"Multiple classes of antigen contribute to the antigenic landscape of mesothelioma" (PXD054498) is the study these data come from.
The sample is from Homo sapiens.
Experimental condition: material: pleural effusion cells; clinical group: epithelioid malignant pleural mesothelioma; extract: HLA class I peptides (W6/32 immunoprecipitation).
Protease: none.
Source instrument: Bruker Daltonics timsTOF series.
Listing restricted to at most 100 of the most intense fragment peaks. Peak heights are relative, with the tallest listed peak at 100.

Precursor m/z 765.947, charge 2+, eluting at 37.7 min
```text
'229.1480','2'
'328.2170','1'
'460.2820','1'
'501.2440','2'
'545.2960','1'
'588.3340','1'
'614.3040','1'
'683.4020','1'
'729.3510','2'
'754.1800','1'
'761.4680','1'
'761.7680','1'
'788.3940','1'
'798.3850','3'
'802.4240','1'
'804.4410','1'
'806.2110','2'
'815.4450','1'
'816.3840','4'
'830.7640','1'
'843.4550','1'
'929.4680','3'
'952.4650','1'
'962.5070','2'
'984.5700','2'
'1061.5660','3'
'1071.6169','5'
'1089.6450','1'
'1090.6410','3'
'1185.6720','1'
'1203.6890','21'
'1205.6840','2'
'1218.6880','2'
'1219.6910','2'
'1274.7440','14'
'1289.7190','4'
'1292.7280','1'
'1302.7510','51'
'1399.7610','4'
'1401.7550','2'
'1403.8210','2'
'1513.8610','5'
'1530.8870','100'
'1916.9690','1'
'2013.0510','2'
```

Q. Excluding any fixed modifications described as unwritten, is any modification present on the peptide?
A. No.

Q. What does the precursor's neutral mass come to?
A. 1529.879 Da [(m/z − 1.00728) × 2].

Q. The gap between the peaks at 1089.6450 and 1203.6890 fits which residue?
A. Peak-to-peak difference 114.0440; matches asparagine (N), residue mass 114.0429.

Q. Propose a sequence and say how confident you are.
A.
  KIAFSATRTINVPL: almost certain, 99%

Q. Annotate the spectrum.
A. 229.1480 y(2) | 328.2170 y(3) | 984.5700 y(9) | 1071.6169 y(10) | 1218.6880 y(11) | 1289.7190 y(12) | 460.2820 b(4) | 1089.6450 b(10) | 1203.6890 b(11) | 1302.7510 b(12) | 1399.7610 b(13) | 1185.6720 b(11)-H2O | 1274.7440 a(12) | 1530.8870 parent | 1219.6910 y(11) isotope

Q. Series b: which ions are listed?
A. b4, b10, b11, b12 and b13.

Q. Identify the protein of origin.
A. Complement C1q subcomponent subunit B (C1QB, P02746), residues 121 to 134.

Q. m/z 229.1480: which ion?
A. m/z 229.1480 = y(2); the last 2 residues (PL), charge 1+.